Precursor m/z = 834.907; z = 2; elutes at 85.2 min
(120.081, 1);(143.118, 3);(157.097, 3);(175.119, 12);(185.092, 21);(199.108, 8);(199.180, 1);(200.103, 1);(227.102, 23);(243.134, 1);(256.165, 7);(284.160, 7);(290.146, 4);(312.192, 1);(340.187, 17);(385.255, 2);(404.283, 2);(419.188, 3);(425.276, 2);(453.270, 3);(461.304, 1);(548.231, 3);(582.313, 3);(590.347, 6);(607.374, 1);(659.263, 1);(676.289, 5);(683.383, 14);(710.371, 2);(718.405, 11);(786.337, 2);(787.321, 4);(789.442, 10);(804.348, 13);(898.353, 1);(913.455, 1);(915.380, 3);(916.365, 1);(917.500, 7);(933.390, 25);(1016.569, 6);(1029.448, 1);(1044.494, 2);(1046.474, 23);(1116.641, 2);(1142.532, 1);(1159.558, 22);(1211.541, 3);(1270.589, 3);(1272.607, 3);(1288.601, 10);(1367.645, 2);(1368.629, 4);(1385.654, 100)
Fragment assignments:
* 175.119 = y1 +R
* 290.146 = y2 +D
* 419.188 = y3 +E
* 548.231 = y4 +E
* 676.289 = y5 +Q
* 804.348 = y6 +Q
* 933.390 = y7 +E
* 1046.474 = y8 +L
* 1159.558 = y9 +L
* 1288.601 = y10 +E
* 1385.654 = y11 +P
* 185.092 = b2 +[Acetyl]-AA
* 284.160 = b3 +V
* 659.263 = y5-NH3
* 786.337 = y6-H2O
* 787.321 = y6-NH3
* 915.380 = y7-H2O
* 916.365 = y7-NH3
* 1029.448 = y8-NH3
* 1142.532 = y9-NH3
* 1270.589 = y10-H2O
* 1367.645 = y11-H2O
* 1368.629 = y11-NH3
* 157.097 = a2
* 256.165 = a3
* 199.108 = int(PE-CO)
* 227.102 = int(PE)
* 243.134 = int(EL)
* 340.187 = int(PEL)
* 453.270 = int(PELL)
* 582.313 = int(PELLE)
* 710.371 = int(PELLEQ)
Peptide call: [Acetyl]-AAVPELLEQQEEDR (almost certain)
Modifications: acetylation on the N-terminus | Formula: C70H113N19O28 | Bond coverage: 12 of 13 | Measured neutral mass: 1667.799 Da | Order not shown by the fragments: A1-A2

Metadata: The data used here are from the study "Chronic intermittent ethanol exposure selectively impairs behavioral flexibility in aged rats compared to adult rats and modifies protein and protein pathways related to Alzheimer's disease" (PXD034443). The biological source of the sample is Rattus norvegicus. Conditions of this sample: material: hippocampus; time: young adult (8 weeks old at start); tmt mix: ethanol gavage and water gavage rats; fraction: 21. Digest: trypsin. The spectra were recorded on Q Exactive HF.